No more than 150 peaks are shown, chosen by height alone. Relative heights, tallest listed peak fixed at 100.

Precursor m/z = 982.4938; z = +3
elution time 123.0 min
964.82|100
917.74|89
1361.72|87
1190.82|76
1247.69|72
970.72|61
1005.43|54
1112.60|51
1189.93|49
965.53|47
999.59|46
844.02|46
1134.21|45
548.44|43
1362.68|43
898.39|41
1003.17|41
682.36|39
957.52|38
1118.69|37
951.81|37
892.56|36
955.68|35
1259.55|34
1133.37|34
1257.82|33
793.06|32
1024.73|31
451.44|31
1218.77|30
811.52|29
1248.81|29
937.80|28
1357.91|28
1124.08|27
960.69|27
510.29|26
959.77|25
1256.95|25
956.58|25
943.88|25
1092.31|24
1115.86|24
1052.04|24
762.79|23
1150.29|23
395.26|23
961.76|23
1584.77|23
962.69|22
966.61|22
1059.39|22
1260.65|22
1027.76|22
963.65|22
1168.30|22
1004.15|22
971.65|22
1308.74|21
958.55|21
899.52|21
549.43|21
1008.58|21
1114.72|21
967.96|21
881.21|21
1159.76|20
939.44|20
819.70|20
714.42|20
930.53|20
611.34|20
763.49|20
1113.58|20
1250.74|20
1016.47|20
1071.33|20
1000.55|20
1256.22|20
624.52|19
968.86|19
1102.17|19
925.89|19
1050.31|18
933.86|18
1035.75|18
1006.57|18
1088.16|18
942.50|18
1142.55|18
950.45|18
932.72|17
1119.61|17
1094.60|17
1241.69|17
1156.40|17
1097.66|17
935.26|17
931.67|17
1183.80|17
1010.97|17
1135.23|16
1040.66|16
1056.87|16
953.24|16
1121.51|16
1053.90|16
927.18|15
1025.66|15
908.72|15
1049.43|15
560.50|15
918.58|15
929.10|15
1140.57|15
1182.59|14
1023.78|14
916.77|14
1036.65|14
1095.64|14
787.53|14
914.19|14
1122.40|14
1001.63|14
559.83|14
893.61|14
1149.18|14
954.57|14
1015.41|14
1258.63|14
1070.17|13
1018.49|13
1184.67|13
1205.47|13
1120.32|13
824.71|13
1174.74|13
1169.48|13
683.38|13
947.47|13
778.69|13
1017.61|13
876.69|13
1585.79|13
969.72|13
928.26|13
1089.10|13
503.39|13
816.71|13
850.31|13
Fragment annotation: 395.26 -> y3, 510.29 -> y4, 611.34 -> y5, 682.36 -> y6, 898.39 -> y8, 999.59 -> y9, 1112.60 -> y10, 1259.55 -> y11, 1584.77 -> y14, 793.06 -> y14++, 1027.76 -> y18++, 1092.31 -> y19++, 763.49 -> b4, 892.56 -> b5, 1005.43 -> b6, 1118.69 -> b7, 1247.69 -> b8, 1361.72 -> b9, 787.53 -> b11++, 844.02 -> b12++, 917.74 -> b13++, 1024.73 -> b15++, 1168.30 -> b18++, 1218.77 -> b19++, 1357.91 -> b21++, 683.38 -> y6 iso1, 893.61 -> b5 iso1, 899.52 -> y8 iso1, 1000.55 -> y9 iso1, 1006.57 -> b6 iso1, 1113.58 -> y10 iso1, 1119.61 -> b7 iso1, 1248.81 -> b8 iso1, 1260.65 -> y11 iso1, 1362.68 -> b9 iso1, 1585.79 -> y14 iso1
Likeliest peptide: (tmtpro)-LSEEEILENPDLFLTSEATDYGR
Match probability: 0.99
Modifications: a TMTpro tag on the N-terminus
Molecular formula: C123[13C]7H202N28[15N]2O47
Calculated mass: 2944.4514 Da
Error: +2.8 ppm
Matched intensity: 33%
Bond coverage: 16 of 22
Protein match: Reticulocalbin-2 (RCN2, Q14257)
Measured neutral mass: 2944.460 Da
Residues the ladder does not order: L1-E4, P10-D11, S16-E17, G22-R23

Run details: Species: Homo sapiens. Trypsin digestion with RapiGest, TMTpro 16plex labelling, C18 SPE, Accucore150 column 180 min gradient, Orbitrap Fusion Lumos, MS3 TMT with real-time search. Protease: trypsin. Instrument used: Orbitrap Fusion Lumos. Fragmentation used: CID. MS2 resolution: low (0.5 m/z tolerance).